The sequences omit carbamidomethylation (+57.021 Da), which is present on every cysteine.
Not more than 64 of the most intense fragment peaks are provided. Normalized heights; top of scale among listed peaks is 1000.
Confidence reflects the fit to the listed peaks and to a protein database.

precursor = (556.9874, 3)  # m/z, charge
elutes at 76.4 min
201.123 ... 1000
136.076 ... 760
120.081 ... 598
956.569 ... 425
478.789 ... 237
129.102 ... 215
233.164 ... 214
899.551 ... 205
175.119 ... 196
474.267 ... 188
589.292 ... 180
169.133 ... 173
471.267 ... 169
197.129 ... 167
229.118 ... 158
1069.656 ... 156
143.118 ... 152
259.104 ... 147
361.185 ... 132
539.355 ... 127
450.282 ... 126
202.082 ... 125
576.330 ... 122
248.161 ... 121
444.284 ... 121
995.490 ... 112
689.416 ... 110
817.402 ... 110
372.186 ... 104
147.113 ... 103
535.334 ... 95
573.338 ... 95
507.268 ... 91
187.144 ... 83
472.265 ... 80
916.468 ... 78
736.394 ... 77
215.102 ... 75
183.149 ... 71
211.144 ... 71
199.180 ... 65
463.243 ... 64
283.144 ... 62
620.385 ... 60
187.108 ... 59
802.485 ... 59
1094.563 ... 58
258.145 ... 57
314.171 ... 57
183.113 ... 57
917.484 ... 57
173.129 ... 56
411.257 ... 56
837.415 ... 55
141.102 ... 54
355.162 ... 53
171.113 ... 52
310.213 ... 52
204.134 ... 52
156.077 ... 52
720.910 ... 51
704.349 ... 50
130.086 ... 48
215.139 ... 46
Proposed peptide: DINSGLIGPLIICKR
Confidence in the match: 99%
Close rivals: none
Modified residues: only the fixed ones
Monoisotopic mass: 1667.9393 Da
Precursor error: +0.7 ppm
Bonds covered: 10 of 14
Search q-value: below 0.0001
Organism: Dicentrarchus labrax
Precursor neutral mass: 1667.940 Da
Annotation: {"175.119": "y1", "201.123": "a2", "229.118": "b2", "258.145": "SGL internal", "259.104": "NSG internal", "372.186": "INSG internal", "450.282": "y7++", "463.243": "y3", "478.789": "y8++", "535.334": "y9++", "576.330": "y4", "620.385": "y11++", "689.416": "y5", "720.910": "y13++", "802.485": "y6", "899.551": "y7", "956.569": "y8", "1069.656": "y9"}

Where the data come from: Organism of origin: Dicentrarchus labrax. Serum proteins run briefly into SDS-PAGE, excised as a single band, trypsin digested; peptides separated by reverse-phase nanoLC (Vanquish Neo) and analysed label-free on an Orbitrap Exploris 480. Cleavage enzyme: trypsin. The measurements were made on Orbitrap Exploris 480.